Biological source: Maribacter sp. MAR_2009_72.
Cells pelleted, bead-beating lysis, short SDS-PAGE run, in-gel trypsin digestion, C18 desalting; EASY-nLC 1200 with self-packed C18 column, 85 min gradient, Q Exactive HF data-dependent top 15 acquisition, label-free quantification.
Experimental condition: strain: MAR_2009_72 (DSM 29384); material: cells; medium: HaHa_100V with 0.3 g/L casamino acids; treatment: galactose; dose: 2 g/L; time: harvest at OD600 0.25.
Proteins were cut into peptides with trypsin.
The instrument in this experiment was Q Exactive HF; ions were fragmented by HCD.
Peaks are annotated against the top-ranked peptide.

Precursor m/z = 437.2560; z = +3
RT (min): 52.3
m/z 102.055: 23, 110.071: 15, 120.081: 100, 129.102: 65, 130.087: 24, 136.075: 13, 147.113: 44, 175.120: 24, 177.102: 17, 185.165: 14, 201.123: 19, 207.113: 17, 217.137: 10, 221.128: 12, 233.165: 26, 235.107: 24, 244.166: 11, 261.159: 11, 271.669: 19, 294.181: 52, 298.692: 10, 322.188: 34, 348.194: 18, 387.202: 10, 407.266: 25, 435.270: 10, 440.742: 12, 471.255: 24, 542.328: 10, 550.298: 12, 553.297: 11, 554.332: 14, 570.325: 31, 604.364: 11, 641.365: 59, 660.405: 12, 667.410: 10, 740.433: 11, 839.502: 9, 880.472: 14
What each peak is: y1+ +K (147.113), y2+ +F (294.181), y3+ +L (407.266), y4+ +F (554.332), y5+ +S (641.365), y6+ +V (740.433), y7+ +V (839.502), b4+ (471.255), b5+ +V (570.325), y1-H2O+ (129.102), y1-NH3+ (130.087), b5-NH3+ (553.297), a5+ (542.328), int(SF-CO) (207.113), int(FL-CO) (233.165), int(SF) (235.107), int(FL) (261.159), int(SFL) (348.194), immonium E (102.055), immonium F (120.081)
First choice: VNKEVVSFLFK
Match confidence: 0.99
Modifications: none
Molecular formula: C63H100N14O16
Monoisotopic mass: 1308.7442 Da
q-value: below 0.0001
Order not fixed by the main ion series: V1-E4